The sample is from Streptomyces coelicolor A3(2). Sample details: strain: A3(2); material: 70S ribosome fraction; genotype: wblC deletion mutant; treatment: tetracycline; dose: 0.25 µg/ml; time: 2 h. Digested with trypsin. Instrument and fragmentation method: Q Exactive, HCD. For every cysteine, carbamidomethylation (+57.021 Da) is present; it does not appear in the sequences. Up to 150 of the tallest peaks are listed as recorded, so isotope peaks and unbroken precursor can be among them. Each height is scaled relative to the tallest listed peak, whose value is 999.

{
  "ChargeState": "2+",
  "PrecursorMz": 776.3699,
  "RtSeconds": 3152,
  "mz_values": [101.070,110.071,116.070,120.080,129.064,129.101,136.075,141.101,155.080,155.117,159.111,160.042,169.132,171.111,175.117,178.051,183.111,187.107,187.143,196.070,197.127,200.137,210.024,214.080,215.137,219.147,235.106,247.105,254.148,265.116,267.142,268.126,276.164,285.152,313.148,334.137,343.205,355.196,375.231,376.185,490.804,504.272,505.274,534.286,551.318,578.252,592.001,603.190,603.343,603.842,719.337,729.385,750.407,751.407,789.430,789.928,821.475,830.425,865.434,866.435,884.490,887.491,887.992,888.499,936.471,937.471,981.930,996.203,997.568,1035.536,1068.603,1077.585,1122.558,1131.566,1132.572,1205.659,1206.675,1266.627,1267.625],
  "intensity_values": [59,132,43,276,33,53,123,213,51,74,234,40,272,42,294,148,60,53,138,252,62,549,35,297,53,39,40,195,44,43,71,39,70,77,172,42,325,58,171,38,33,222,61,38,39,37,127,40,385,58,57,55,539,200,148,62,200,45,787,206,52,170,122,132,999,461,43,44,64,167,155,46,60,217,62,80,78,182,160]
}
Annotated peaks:
y1 +R 175.117
y3 +PA 343.205
y7 729.385
y8 +T 830.425
y11 +PGF 1131.566
a2 265.116
immonium Q 101.070
immonium F 120.080
immonium Y 136.075
y11 13C 1132.572
What it could be:
1) EYQPGFTSALDPAR (90%)
Elemental formula: C69H102N18O23
Monoisotopic mass: 1550.7365 Da
Precursor error: -7.3 ppm
Matched intensity: 13%
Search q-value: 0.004
Protein match: Glycosyl transferase (SCO2589, Q9RDJ7)
Location: 551-564
Taxon: Streptomyces coelicolor
Precursor neutral mass: 1550.725 Da
Order not fixed by the main ion series: E1-Q3, P4-F6, S8-D11, P12-A13